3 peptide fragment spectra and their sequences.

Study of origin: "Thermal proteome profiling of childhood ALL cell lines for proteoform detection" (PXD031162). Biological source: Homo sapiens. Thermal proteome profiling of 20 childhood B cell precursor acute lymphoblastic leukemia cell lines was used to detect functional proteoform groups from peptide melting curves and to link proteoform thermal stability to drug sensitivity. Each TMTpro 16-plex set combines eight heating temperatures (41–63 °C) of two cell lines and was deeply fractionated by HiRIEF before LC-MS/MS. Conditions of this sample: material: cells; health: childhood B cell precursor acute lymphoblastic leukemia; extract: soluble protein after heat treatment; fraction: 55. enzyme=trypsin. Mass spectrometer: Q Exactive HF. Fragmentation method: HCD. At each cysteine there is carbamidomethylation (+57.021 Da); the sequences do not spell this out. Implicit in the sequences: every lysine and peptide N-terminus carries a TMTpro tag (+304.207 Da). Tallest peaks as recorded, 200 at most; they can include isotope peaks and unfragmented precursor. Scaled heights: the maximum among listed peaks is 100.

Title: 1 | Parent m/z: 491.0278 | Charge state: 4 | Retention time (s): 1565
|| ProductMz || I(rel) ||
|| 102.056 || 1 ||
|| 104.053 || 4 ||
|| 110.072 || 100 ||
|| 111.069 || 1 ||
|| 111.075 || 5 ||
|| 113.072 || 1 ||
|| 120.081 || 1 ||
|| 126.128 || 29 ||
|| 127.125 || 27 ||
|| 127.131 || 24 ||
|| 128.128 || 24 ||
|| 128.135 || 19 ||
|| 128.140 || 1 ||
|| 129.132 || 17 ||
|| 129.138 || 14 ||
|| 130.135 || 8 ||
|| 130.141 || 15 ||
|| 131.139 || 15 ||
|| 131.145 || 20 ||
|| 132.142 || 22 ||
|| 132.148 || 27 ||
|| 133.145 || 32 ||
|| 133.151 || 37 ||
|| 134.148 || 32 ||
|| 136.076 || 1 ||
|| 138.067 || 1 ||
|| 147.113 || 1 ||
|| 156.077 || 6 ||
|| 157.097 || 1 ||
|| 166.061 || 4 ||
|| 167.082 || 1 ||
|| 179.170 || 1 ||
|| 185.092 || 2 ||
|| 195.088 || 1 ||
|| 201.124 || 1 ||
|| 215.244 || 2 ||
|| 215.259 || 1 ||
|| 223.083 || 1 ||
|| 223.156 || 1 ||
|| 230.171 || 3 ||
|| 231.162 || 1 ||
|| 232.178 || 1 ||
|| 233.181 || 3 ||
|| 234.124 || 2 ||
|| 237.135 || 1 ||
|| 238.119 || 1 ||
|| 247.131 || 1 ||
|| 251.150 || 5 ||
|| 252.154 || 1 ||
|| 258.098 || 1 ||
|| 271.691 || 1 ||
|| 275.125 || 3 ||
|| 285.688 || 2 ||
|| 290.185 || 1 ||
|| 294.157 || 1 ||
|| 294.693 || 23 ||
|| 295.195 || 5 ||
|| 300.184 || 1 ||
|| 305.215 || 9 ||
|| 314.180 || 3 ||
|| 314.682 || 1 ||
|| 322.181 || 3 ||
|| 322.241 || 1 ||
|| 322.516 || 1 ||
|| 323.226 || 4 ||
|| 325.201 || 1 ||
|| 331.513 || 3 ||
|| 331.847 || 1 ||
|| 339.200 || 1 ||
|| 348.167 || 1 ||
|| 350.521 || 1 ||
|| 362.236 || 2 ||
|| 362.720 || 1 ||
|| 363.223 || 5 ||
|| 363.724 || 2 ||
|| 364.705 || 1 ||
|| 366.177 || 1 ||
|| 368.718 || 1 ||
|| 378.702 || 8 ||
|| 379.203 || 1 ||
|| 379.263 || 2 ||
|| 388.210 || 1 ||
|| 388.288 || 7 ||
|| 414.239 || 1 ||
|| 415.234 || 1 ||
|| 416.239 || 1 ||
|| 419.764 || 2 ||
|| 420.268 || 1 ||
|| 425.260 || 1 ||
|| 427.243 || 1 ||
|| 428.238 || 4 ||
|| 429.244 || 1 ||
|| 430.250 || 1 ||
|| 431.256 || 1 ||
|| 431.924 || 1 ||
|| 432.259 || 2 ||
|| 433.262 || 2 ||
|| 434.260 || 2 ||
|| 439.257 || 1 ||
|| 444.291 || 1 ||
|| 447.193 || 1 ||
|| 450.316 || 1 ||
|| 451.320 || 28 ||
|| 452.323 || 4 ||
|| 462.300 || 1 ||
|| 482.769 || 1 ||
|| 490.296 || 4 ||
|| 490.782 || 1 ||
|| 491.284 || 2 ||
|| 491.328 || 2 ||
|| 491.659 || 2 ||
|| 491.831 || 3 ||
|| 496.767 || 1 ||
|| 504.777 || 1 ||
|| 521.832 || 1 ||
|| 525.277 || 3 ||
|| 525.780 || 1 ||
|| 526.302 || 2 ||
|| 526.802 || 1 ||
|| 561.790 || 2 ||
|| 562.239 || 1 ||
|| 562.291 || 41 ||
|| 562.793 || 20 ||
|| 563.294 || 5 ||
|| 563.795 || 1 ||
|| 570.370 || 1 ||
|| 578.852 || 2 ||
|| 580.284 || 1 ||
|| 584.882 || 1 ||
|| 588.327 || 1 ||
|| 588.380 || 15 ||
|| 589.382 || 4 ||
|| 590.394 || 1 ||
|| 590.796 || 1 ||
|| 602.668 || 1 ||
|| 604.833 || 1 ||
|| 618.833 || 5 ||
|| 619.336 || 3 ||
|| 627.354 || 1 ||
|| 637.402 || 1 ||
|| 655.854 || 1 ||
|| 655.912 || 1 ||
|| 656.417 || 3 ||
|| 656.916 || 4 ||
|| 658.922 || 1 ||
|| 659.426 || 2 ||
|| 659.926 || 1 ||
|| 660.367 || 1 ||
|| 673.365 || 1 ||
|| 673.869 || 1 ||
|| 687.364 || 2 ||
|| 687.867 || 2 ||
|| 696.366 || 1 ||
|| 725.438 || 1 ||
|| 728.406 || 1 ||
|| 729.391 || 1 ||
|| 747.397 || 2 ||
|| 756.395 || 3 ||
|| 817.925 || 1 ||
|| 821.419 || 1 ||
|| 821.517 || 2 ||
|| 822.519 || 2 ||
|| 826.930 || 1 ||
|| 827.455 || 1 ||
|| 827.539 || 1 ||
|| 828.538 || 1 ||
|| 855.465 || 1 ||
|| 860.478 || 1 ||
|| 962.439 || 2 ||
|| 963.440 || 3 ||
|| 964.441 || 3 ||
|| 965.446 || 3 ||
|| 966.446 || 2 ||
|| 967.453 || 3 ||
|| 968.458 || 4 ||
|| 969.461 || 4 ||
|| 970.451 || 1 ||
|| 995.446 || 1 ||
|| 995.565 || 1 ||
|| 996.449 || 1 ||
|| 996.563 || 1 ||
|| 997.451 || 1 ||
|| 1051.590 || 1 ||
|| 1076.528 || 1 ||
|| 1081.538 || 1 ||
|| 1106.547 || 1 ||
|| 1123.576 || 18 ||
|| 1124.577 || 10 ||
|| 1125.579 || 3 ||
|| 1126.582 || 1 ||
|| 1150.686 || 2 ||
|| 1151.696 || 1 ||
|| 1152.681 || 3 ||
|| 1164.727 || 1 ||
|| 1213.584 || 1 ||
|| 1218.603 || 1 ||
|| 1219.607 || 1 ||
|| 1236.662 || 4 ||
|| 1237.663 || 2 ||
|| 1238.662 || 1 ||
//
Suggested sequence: RSESLMDIHHK [0.99]
Monoisotopic mass: 1960.0810 Da | Cleavages seen: 8 of 10 | Protein match: GPALPP motifs-containing protein 1 (GPALPP1, Q8IXQ4) | Protein positions: 272-282 | Order not shown by the fragments: S2-E3, S4-L5
Ion assignments: 102.056 [Imm-E]; 104.053 [Imm-M]; 110.072 [Imm-H]; 111.075 [Imm-H 13C]; 126.128 [tag reporter]; 127.125 [tag reporter]; 127.131 [tag reporter]; 128.128 [tag reporter]; 128.135 [tag reporter]; 128.140 [tag reporter]; 129.132 [tag reporter]; 129.138 [tag reporter]; 130.135 [tag reporter]; 130.141 [tag reporter]; 131.139 [tag reporter]; 131.145 [tag reporter]; 132.142 [tag reporter]; 132.148 [tag reporter]; 133.145 [tag reporter]; 133.151 [tag reporter]; 134.148 [tag reporter]; 201.124 [int(SL)]; 223.156 [int(IH-CO)]; 231.162 [b1++]; 247.131 [int(HH-CO)]; 251.150 [int(IH)]; 252.154 [int(IH) 13C]; 275.125 [int(HH)]; 294.693 [y2++]; 295.195 [y2++ 13C]; 305.215 [cleaved tag]; 339.200 [b3++]; 363.223 [y3++]; 363.724 [y3++ 13C]; 366.177 [int(DIH)]; 388.210 [int(IHH)]; 419.764 [y4++]; 420.268 [y4++ 13C]; 439.257 [b5++]; 447.193 [int(SLMD)]; 451.320 [y1+]; 452.323 [y1+ 13C]; 504.777 [b6++]; 562.291 [b7++]; 562.793 [b7++ 13C]; 563.294 [b7++ 13C2]; 563.795 [b7++ 13C3]; 570.370 [y2-H2O+]; 588.380 [y2+]; 589.382 [y2+ 13C]; 618.833 [b8++]; 619.336 [b8++ 13C]; 660.367 [b3-NH3+]; 687.364 [b9++]; 687.867 [b9++ 13C]; 725.438 [y3+]; 747.397 [b4-NH3+]; 860.478 [b5-NH3+]; 1106.547 [b7-NH3+]; 1123.576 [b7+]; 1124.577 [b7+ 13C]; 1125.579 [b7+ 13C2]; 1126.582 [b7+ 13C3]; 1236.662 [b8+]; 1237.663 [b8+ 13C]; 1238.662 [b8+ 13C2]

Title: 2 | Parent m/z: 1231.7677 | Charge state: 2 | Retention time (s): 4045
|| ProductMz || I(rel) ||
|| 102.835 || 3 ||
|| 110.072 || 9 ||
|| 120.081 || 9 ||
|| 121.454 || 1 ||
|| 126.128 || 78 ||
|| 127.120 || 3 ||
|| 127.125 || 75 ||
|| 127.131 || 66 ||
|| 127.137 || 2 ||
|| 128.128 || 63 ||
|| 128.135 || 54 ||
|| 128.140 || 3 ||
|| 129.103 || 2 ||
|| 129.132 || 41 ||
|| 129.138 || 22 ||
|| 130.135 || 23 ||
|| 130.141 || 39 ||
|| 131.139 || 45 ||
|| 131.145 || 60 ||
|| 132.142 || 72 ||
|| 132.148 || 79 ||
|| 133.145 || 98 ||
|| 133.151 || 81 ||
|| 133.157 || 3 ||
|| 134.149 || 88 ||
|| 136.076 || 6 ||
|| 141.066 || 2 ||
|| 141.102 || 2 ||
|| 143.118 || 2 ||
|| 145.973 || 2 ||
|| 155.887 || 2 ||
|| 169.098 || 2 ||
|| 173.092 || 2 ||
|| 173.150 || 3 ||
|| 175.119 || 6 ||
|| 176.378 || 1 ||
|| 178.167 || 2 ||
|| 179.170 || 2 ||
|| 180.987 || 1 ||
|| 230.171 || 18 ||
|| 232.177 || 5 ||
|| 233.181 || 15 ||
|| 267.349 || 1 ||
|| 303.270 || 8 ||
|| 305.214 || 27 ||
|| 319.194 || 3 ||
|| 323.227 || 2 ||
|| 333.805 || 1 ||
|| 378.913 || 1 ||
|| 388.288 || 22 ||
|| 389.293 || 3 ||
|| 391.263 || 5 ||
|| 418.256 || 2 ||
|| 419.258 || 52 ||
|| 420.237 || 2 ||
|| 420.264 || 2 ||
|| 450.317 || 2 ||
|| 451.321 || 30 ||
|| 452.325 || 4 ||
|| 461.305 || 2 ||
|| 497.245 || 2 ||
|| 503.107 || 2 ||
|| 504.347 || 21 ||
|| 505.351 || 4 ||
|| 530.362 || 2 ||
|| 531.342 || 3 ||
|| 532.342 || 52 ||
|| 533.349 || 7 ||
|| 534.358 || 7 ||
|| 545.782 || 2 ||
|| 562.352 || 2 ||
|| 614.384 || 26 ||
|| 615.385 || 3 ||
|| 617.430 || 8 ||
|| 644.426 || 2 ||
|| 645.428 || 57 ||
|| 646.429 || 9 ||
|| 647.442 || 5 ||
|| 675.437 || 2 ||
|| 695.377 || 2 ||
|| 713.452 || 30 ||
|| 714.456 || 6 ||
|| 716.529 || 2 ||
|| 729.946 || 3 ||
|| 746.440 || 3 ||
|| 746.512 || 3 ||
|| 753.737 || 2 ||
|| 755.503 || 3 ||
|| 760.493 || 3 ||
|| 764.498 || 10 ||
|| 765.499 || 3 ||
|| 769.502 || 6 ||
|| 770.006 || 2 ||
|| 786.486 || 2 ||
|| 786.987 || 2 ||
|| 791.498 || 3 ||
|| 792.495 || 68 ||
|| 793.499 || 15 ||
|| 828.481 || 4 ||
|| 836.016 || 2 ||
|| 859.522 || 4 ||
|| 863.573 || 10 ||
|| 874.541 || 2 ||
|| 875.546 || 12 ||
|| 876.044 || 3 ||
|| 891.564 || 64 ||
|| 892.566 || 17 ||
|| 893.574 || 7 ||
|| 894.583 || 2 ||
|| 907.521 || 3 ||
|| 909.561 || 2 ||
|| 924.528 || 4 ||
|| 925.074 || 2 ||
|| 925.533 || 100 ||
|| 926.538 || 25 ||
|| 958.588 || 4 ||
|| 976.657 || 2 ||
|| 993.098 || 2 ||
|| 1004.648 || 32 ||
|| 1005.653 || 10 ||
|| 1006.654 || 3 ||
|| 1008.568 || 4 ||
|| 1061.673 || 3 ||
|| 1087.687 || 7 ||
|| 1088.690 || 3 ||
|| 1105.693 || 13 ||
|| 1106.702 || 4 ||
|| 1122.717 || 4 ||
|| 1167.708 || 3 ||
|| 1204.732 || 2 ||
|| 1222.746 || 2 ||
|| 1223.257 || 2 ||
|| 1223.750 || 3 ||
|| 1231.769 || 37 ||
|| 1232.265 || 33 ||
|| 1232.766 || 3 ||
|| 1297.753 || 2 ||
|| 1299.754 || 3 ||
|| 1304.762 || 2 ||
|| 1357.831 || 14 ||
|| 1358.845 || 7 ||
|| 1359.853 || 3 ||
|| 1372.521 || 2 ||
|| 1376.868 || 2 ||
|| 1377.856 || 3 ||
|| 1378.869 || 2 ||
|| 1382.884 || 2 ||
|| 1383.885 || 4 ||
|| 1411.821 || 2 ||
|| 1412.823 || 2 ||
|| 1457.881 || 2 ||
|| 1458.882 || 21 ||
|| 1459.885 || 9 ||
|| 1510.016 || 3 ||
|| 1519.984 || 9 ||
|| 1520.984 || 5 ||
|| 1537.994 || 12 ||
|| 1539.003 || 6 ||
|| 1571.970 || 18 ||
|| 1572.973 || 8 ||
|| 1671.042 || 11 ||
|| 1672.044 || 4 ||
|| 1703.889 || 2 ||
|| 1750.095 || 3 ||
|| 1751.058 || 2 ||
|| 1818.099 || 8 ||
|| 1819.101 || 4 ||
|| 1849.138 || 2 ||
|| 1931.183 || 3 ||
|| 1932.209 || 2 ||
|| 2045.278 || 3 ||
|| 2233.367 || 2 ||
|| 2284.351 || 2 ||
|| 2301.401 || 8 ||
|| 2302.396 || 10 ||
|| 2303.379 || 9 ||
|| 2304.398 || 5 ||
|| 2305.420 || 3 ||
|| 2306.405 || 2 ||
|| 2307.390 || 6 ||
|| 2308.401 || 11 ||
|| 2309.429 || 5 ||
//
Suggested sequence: NILFVITKPDVYK [0.99]
Monoisotopic mass: 2461.5130 Da | Cleavages seen: 12 of 12 | Order not shown by the fragments: none
Ion assignments: 120.081 [Imm-F]; 126.128 [tag reporter]; 127.120 [tag reporter]; 127.125 [tag reporter]; 127.131 [tag reporter]; 127.137 [tag reporter]; 128.128 [tag reporter]; 128.135 [tag reporter]; 128.140 [tag reporter]; 129.132 [tag reporter]; 129.138 [tag reporter]; 130.135 [tag reporter]; 130.141 [tag reporter]; 131.139 [tag reporter]; 131.145 [tag reporter]; 132.142 [tag reporter]; 132.148 [tag reporter]; 133.145 [tag reporter]; 133.151 [tag reporter]; 133.157 [tag reporter]; 134.149 [tag reporter]; 136.076 [Imm-Y]; 305.214 [cleaved tag]; 391.263 [a1+]; 419.258 [b1+]; 420.264 [b1+ 13C]; 451.321 [y1+]; 452.325 [y1+ 13C]; 504.347 [a2+]; 505.351 [a2+ 13C]; 530.362 [int(KP)]; 532.342 [b2+]; 533.349 [b2+ 13C]; 534.358 [int(TK)]; 614.384 [y2+]; 615.385 [y2+ 13C]; 617.430 [a3+]; 645.428 [b3+]; 646.429 [b3+ 13C]; 647.442 [int(ITK)]; 713.452 [y3+]; 714.456 [y3+ 13C]; 729.946 [y7++]; 746.440 [int(TKPD)]; 746.512 [int(VITK)]; 760.493 [b8-H2O++]; 764.498 [a4+]; 765.499 [a4+ 13C]; 769.502 [b8++]; 770.006 [b8++ 13C]; 786.486 [y8++]; 786.987 [y8++ 13C]; 792.495 [b4+]; 793.499 [b4+ 13C]; 828.481 [y4+]; 836.016 [y9++]; 863.573 [a5+]; 874.541 [b5-NH3+]; 875.546 [b10++]; 876.044 [b10++ 13C]; 891.564 [b5+]; 892.566 [b5+ 13C]; 893.574 [b5+ 13C2]; 894.583 [b5+ 13C3]; 907.521 [y5-H2O+]; 909.561 [y10++]; 925.074 [b11++]; 925.533 [y5+]; 926.538 [y5+ 13C]; 976.657 [a6+]; 1004.648 [b6+]; 1005.653 [b6+ 13C]; 1006.654 [b6+ 13C2]; 1087.687 [b7-H2O+]; 1088.690 [b7-H2O+ 13C]; 1105.693 [b7+]; 1106.702 [b7+ 13C]; 1231.769 [precursor++]; 1232.265 [precursor++ 13C]; 1232.766 [precursor++ 13C2]; 1357.831 [y6+]; 1358.845 [y6+ 13C]; 1359.853 [y6+ 13C2]; 1458.882 [y7+]; 1459.885 [y7+ 13C]; 1519.984 [b8-H2O+]; 1520.984 [b8-H2O+ 13C]; 1537.994 [b8+]; 1539.003 [b8+ 13C]; 1571.970 [y8+]; 1572.973 [y8+ 13C]; 1671.042 [y9+]; 1672.044 [y9+ 13C]; 1818.099 [y10+]; 1819.101 [y10+ 13C]; 1849.138 [b11+]; 1931.183 [y11+]

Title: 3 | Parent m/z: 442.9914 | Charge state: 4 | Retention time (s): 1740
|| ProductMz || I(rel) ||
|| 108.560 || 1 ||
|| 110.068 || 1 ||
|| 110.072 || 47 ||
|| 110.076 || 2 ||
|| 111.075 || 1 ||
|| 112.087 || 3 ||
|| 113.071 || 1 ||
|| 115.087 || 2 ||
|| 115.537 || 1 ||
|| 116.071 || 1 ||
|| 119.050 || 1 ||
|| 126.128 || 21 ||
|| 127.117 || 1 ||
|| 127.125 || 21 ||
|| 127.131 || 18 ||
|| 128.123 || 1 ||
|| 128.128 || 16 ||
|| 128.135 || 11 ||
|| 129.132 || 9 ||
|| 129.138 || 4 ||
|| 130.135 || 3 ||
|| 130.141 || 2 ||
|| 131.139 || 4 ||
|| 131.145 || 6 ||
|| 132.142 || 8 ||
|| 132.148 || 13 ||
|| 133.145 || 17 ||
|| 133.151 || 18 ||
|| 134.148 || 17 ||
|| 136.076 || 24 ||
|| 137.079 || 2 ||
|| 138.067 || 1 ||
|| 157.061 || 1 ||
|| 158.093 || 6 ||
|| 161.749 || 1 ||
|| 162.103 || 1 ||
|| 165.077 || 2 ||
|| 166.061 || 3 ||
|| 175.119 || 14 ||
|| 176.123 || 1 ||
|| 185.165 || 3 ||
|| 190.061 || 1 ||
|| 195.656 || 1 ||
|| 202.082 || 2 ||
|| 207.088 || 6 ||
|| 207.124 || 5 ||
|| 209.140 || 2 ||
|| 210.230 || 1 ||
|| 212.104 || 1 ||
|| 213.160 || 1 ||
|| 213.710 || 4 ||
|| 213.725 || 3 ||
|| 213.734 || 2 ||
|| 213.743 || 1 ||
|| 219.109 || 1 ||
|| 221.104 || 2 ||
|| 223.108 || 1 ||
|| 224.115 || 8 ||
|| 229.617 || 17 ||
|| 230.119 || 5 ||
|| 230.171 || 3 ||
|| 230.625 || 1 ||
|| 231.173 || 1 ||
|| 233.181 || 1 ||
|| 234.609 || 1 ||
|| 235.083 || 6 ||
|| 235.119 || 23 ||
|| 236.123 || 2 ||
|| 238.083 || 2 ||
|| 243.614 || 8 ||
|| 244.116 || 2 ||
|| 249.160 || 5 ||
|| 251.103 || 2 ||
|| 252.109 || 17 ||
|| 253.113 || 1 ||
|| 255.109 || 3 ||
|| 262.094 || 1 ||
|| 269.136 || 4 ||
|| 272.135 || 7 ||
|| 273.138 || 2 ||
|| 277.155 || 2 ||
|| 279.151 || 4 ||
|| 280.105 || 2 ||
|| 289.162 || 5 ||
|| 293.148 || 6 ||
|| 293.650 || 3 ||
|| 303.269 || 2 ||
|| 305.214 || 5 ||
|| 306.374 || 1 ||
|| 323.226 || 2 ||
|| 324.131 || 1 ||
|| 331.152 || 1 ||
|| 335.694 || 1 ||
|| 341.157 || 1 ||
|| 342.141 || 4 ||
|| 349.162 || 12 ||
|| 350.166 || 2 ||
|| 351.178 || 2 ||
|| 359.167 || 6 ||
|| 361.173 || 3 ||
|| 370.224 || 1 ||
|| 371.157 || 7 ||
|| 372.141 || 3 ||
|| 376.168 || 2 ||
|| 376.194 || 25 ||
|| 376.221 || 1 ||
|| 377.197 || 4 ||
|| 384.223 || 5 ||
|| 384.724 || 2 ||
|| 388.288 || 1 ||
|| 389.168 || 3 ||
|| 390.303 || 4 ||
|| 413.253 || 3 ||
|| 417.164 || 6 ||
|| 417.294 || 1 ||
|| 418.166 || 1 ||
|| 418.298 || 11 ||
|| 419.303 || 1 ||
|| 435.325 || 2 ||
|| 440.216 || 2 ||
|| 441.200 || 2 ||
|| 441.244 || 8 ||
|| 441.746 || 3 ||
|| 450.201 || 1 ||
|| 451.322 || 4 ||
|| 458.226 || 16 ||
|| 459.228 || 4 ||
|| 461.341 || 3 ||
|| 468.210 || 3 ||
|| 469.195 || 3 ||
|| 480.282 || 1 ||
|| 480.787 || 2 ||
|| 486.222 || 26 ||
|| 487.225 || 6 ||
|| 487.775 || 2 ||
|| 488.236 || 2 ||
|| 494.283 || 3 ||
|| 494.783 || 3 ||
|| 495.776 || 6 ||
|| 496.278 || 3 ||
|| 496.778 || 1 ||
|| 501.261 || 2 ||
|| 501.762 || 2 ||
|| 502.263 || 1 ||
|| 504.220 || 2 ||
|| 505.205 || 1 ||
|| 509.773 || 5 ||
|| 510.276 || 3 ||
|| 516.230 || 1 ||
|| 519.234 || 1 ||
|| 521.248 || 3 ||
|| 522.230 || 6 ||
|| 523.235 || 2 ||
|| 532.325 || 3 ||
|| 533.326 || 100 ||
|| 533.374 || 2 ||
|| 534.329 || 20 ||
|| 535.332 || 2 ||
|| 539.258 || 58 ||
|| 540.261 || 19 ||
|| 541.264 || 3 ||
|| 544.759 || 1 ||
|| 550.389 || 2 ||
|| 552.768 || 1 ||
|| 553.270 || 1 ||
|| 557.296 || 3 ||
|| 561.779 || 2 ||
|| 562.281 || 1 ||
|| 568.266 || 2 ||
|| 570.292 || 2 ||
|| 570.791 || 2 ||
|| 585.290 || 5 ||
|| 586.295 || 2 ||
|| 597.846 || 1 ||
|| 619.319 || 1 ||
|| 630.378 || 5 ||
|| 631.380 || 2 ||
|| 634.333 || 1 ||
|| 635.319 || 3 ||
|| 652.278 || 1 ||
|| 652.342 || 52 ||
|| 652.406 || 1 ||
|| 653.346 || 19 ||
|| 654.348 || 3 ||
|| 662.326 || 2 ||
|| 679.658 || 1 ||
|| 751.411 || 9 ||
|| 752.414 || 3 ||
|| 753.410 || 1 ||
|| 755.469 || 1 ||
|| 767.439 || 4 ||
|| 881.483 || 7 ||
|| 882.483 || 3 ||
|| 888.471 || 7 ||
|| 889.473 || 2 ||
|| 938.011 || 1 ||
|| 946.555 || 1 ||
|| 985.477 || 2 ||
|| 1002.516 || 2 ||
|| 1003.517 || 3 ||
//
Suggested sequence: LDPHNHVLYSNR [0.99]
Monoisotopic mass: 1767.9341 Da | Cleavages seen: 11 of 11 | Protein match: Stress-induced-phosphoprotein 1 (STIP1, P31948) | Protein positions: 33-44 | Order not shown by the fragments: none
Ion assignments: 110.072 [Imm-H]; 111.075 [Imm-H 13C]; 112.087 [Imm-R-NH3]; 126.128 [tag reporter]; 127.125 [tag reporter]; 127.131 [tag reporter]; 128.123 [tag reporter]; 128.128 [tag reporter]; 128.135 [tag reporter]; 129.132 [tag reporter]; 129.138 [tag reporter]; 130.135 [tag reporter]; 130.141 [tag reporter]; 131.139 [tag reporter]; 131.145 [tag reporter]; 132.142 [tag reporter]; 132.148 [tag reporter]; 133.145 [tag reporter]; 133.151 [tag reporter]; 134.148 [tag reporter]; 136.076 [Imm-Y]; 137.079 [Imm-Y 13C]; 158.093 [y1-NH3+]; 175.119 [y1+]; 176.123 [y1+ 13C]; 185.165 [int(VL-CO)]; 202.082 [int(SN)]; 207.124 [int(PH-CO)]; 213.160 [int(VL)]; 223.108 [int(YS-CO)]; 224.115 [int(HN-CO)]; 235.119 [int(PH)]; 236.123 [int(PH) 13C]; 249.160 [int(LY-CO)]; 251.103 [int(YS)]; 252.109 [int(HN)]; 253.113 [int(HN) 13C]; 272.135 [y2-NH3+]; 273.138 [y2-NH3+ 13C]; 277.155 [int(LY)]; 289.162 [y2+]; 305.214 [cleaved tag]; 349.162 [int(PHN)]; 350.166 [int(PHN) 13C]; 351.178 [int(NHV)]; 359.167 [y3-NH3+]; 376.194 [y3+]; 376.221 [int(VLY)]; 377.197 [y3+ 13C]; 384.223 [b4++]; 384.724 [b4++ 13C]; 389.168 [int(HNH)]; 390.303 [a1+]; 418.298 [b1+]; 419.303 [b1+ 13C]; 441.244 [b5++]; 441.746 [b5++ 13C]; 486.222 [int(PHNH)]; 487.225 [int(PHNH) 13C]; 488.236 [int(HNHV)]; 501.261 [b6-NH3++]; 501.762 [b6-NH3++ 13C]; 502.263 [b6-NH3++ 13C2]; 509.773 [b6++]; 510.276 [b6++ 13C]; 521.248 [y4-H2O+]; 522.230 [y4-NH3+]; 523.235 [y4-NH3+ 13C]; 533.326 [b2+]; 534.329 [b2+ 13C]; 535.332 [b2+ 13C2]; 539.258 [y4+]; 540.261 [y4+ 13C]; 541.264 [y4+ 13C2]; 561.779 [y9-NH3++]; 562.281 [y9-NH3++ 13C]; 570.292 [y9++]; 570.791 [y9++ 13C]; 585.290 [int(PHNHV)]; 586.295 [int(PHNHV) 13C]; 630.378 [b3+]; 631.380 [b3+ 13C]; 634.333 [y5-H2O+]; 635.319 [y5-NH3+]; 652.342 [y5+]; 653.346 [y5+ 13C]; 654.348 [y5+ 13C2]; 751.411 [y6+]; 752.414 [y6+ 13C]; 767.439 [b4+]; 881.483 [b5+]; 882.483 [b5+ 13C]; 888.471 [y7+]; 889.473 [y7+ 13C]; 1002.516 [y8+]; 1003.517 [y8+ 13C]